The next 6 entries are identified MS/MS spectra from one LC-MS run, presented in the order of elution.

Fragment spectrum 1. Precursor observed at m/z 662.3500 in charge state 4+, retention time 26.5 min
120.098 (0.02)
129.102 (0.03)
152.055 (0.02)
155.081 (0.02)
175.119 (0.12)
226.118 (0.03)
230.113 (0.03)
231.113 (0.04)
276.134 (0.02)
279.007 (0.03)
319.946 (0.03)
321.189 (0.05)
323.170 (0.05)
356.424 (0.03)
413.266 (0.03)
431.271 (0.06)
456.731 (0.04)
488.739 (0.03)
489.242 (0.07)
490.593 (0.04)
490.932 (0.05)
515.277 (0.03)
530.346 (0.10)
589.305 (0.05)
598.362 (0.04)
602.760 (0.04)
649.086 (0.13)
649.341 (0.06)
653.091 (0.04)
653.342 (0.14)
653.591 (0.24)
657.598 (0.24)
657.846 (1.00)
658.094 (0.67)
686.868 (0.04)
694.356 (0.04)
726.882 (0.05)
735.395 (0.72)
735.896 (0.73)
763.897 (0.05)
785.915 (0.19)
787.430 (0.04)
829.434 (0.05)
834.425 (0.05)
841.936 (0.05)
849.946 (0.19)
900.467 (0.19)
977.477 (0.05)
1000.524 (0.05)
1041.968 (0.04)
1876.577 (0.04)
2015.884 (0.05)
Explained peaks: 175.119 is y1 +R; 431.271 is y3 +QK; 530.346 is y4 +V; 686.868 is y12++; 735.395 is y13++ +P; 490.593 is y13+++; 785.915 is y14++ +T; 849.946 is y15++ +Q; 1000.524 is y18++ +SLT; 276.134 is b2 +QF; 900.467 is b16++; 321.189 is y5-NH3++; 649.341 is y11-H2O++; 726.882 is y13-NH3++; 829.434 is b7-NH3; 657.598 is prec-H2O++++; 657.846 is prec-NH3++++; 155.081 is int PG; 230.113 is int TQ; 490.932 is y13+++ isotope; 658.094 is prec-NH3++++ isotope; 735.896 is y13++ isotope
ID: QFNKQSLTQTPGREPSTSQVQKR picked at isotope +1 (0.90)
From protein: Rho GTPase-activating protein 19 (ARHGAP19, Q14CB8)
Taxon: Homo sapiens

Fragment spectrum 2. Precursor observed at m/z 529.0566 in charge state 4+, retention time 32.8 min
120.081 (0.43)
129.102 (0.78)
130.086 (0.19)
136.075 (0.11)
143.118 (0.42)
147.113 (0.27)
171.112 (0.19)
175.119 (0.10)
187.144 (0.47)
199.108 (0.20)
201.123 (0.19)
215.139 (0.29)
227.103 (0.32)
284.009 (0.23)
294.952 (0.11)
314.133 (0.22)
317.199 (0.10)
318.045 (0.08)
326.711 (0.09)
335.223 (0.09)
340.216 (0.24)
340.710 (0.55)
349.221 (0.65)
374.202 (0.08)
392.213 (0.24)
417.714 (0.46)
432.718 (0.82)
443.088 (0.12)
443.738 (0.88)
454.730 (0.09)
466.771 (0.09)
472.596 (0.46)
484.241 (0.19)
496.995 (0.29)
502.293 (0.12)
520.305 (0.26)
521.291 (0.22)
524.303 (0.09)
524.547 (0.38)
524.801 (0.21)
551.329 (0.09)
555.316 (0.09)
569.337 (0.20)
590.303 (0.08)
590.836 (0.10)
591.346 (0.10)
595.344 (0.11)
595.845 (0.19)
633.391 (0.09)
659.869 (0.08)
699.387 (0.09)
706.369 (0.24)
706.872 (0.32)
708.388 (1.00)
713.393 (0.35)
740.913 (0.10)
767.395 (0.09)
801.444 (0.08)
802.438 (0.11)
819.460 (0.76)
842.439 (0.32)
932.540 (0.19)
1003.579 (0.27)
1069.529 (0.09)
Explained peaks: 147.113 is y1 +K; 392.213 is y4 +GTS; 520.305 is y5 +K; 633.391 is y6 +L; 317.199 is y6++; 819.460 is y8 +GE; 932.540 is y9 +I; 466.771 is y9++; 1003.579 is y10 +A; 502.293 is y10++; 595.344 is y12++ +SV; 659.869 is y13++ +E; 708.388 is y14++ +P; 472.596 is y14+++; 129.102 is b2++ +KK; 349.221 is b6++; 555.316 is b10++; 590.836 is b11++ +A; 130.086 is y1-NH3; 374.202 is y4-H2O; 801.444 is y8-H2O; 802.438 is y8-NH3; 699.387 is y14-H2O++; 340.216 is b6-H2O++; 340.710 is b6-NH3++; 524.303 is prec-H2O++++; 524.547 is prec-NH3++++; 143.118 is int VA-CO; 171.112 is int VA; 199.108 is int PT; 227.103 is int PE; 314.133 is int PES; 484.241 is int PESVA; 524.801 is prec-NH3++++ isotope; 595.845 is y12++ isotope
ID: KKKNPTPESVAIGELKGTSK picked at isotope +1 (0.90)
From protein: Rho GTPase-activating protein 19 (ARHGAP19, Q14CB8)
Taxon: Homo sapiens

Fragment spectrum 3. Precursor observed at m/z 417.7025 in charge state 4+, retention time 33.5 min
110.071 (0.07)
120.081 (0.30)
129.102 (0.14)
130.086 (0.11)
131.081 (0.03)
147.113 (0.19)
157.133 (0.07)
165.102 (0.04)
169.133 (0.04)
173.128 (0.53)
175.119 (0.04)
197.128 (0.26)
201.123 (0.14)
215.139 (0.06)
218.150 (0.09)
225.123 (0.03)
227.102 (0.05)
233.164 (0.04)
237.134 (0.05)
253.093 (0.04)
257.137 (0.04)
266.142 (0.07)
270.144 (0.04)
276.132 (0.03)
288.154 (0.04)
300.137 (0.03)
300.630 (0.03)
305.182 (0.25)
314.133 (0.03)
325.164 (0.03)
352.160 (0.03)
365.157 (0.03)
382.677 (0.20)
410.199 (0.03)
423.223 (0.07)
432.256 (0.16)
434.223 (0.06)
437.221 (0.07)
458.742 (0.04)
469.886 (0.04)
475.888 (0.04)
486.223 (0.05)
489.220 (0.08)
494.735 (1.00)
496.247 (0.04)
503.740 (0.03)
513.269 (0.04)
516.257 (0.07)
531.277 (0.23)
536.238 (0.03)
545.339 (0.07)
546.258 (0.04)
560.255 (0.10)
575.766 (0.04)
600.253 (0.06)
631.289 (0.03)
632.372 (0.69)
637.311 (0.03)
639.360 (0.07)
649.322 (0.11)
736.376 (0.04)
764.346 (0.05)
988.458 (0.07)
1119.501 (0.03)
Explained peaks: 147.113 is y1 +K; 218.150 is y2 +A; 305.182 is y3 +S; 434.223 is y4 +E; 531.277 is y5 +P; 266.142 is y5++; 575.766 is y10++; 475.888 is y12+++ +FQ; 503.740 is b8++; 129.102 is y1-H2O; 130.086 is y1-NH3; 201.123 is y2-NH3; 288.154 is y3-NH3; 513.269 is y5-H2O; 257.137 is y5-H2O++; 631.289 is y11-NH3++; 225.123 is b2-H2O; 637.311 is b5-H2O; 736.376 is b6-H2O; 437.221 is b7-H2O++; 988.458 is b8-H2O; 494.735 is b8-H2O++; 1119.501 is b9-H2O; 560.255 is b9-H2O++; 215.139 is a2; 227.102 is int PE; 237.134 is int HV; 253.093 is int HD; 276.132 is int FQ; 314.133 is int PES; 352.160 is int VHD; 489.220 is int HVHD; 110.071 is immonium H; 120.081 is immonium F
ID: ELFQHVHDMPESAK (0.99)
From protein: Rho GTPase-activating protein 19 (ARHGAP19, Q14CB8)
Taxon: Homo sapiens

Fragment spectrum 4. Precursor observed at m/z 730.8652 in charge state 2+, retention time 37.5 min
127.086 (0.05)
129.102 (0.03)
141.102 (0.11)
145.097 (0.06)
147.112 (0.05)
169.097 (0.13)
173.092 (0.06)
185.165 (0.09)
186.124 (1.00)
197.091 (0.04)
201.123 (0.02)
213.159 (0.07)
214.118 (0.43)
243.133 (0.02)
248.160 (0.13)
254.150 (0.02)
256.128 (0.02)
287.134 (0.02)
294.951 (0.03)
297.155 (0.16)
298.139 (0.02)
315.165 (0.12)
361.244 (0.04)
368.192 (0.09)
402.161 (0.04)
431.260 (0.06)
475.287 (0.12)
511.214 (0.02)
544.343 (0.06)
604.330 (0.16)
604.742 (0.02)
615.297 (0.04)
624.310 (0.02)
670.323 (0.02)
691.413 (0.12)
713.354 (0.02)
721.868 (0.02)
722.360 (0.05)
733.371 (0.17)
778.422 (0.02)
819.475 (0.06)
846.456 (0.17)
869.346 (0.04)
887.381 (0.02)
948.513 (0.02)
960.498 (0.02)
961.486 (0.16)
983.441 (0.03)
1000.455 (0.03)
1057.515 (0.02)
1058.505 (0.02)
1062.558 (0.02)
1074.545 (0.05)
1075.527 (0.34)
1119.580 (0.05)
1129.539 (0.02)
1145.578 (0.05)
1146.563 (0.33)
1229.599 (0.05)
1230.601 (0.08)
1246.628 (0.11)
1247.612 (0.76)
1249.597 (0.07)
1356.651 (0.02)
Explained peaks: 147.112 is y1 +K; 248.160 is y2 +T; 361.244 is y3 +I; 475.287 is y4 +N; 604.330 is y5 +E; 733.371 is y6 +Q(deam); 846.456 is y7 +L; 961.486 is y8 +D; 1075.527 is y9 +N; 1146.563 is y10 +A; 1247.612 is y11 +T; 624.310 is y11++; 214.118 is b2 +NV; 315.165 is b3 +T; 129.102 is y1-H2O; 1057.515 is y9-H2O; 1058.505 is y9-NH3; 1129.539 is y10-NH3; 1229.599 is y11-H2O; 197.091 is b2-NH3; 297.155 is b3-H2O; 298.139 is b3-NH3; 368.192 is b4-H2O; 186.124 is a2; 145.097 is int TA-CO; 173.092 is int TA; 201.123 is int VT; 243.133 is int LQ(deam); 287.134 is int TAN; 402.161 is int TAND; 1230.601 is y11-H2O isotope
ID: NVTANDLQ(deam)ENITK (0.99)
From protein: Rho GTPase-activating protein 19 (ARHGAP19, Q14CB8)
Taxon: Homo sapiens

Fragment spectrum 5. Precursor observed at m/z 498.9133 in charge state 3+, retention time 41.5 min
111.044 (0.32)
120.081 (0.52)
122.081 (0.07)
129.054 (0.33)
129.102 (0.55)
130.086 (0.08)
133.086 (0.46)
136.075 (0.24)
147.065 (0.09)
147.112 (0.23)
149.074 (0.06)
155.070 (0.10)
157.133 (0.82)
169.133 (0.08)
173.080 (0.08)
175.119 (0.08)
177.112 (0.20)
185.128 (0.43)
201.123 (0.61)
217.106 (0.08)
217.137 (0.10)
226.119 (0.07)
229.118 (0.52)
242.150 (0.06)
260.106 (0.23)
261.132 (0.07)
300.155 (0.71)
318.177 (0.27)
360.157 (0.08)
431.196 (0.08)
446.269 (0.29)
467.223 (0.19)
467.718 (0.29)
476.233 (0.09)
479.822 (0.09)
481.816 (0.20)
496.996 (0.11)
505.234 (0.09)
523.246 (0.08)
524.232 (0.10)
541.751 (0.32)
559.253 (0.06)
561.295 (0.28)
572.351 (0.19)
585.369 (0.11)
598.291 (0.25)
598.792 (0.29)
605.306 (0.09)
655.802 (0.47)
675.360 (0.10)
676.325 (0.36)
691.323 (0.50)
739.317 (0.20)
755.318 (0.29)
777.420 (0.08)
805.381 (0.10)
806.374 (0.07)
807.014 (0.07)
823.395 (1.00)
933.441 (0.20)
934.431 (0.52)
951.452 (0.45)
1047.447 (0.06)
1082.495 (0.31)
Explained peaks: 147.112 is y1 +K; 318.177 is y3 +GN; 446.269 is y4 +K; 561.295 is y5 +D; 676.325 is y6 +D; 823.395 is y7 +F; 951.452 is y8 +Q; 476.233 is y8++; 1082.495 is y9 +M; 541.751 is y9++; 598.291 is y10++ +L; 655.802 is y11++ +D; 691.323 is y12++ +A; 185.128 is b2 +IA; 300.155 is b3 +D; 934.431 is b8; 129.102 is y1-H2O; 130.086 is y1-NH3; 805.381 is y7-H2O; 806.374 is y7-NH3; 933.441 is y8-H2O; 467.223 is y8-H2O++; 467.718 is y8-NH3++; 157.133 is a2; 201.123 is int DL-CO; 229.118 is int DL; 260.106 is int MQ; 360.157 is int DLM; 431.196 is int ADLM; 120.081 is immonium F; 598.792 is y10++ isotope
ID: IADLMQFDDKGNK (0.99)
From protein: Rho GTPase-activating protein 19 (ARHGAP19, Q14CB8)
Taxon: Homo sapiens

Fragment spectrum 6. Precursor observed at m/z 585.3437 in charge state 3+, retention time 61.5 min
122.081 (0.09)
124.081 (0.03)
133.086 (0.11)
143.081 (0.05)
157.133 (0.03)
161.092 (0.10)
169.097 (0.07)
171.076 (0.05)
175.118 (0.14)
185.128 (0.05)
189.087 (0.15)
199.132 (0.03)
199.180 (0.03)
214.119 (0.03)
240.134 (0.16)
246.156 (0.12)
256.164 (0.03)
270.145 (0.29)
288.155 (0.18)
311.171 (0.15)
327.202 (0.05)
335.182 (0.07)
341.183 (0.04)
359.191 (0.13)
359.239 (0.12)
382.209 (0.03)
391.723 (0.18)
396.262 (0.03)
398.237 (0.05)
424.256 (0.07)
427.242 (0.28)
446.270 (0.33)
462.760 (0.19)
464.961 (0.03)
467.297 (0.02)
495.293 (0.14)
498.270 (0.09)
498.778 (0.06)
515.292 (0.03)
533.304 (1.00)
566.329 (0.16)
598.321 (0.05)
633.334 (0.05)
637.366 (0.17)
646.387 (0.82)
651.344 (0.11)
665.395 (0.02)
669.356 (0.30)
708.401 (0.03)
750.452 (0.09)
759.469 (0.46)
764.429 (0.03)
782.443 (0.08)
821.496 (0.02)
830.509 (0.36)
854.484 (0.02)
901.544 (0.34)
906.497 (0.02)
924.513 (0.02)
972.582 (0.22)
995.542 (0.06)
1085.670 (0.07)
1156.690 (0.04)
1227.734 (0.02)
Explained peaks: 175.118 is y1 +R; 246.156 is y2 +A; 359.239 is y3 +L; 446.270 is y4 +S; 533.304 is y5 +S; 646.387 is y6 +L; 759.469 is y7 +L; 830.509 is y8 +A; 901.544 is y9 +A; 972.582 is y10 +A; 1085.670 is y11 +L; 1227.734 is y13 +AA; 189.087 is b2 +TS; 288.155 is b3 +V; 359.191 is b4 +A; 598.321 is b7 +PAA; 669.356 is b8 +A; 782.443 is b9 +L; 924.513 is b11 +AA; 995.542 is b12 +A; 515.292 is y5-H2O; 171.076 is b2-H2O; 270.145 is b3-H2O; 341.183 is b4-H2O; 651.344 is b8-H2O; 764.429 is b9-H2O; 906.497 is b11-H2O; 161.092 is a2; 143.081 is int AA; 157.133 is int AL-CO; 169.097 is int AP; 185.128 is int AL; 214.119 is int AAA; 240.134 is int APA; 256.164 is int AAL; 311.171 is int APAA; 327.202 is int AAAL; 424.256 is int PAAAL; 495.293 is int PAAALA
ID: TSVAPAAALAAALLSSLAR (0.99)
From protein: Multiple inositol polyphosphate phosphatase 1 (MINPP1, Q9UNW1)
Taxon: Homo sapiens

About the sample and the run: The biological source of the sample is Homo sapiens. The peptides come from proteins digested with trypsin. Frag. method: HCD.